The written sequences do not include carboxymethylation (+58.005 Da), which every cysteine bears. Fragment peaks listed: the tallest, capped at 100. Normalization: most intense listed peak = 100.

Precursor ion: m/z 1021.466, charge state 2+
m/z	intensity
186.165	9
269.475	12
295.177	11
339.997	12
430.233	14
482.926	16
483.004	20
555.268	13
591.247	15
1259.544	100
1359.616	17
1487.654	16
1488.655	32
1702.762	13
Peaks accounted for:
430.233,y4
591.247,y5 +C
1259.544,y11
1487.654,y13 +EV
555.268,b6
Likeliest peptide: GPSVDVEVPDVDLECPDAK
Certainty: 60%
Also possible: something unlisted, probability 40%

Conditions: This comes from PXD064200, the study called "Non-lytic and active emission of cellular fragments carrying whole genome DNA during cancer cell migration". Organism(s): Mus musculus. Digestion enzyme: trypsin. The mass spectrometer was Orbitrap Fusion.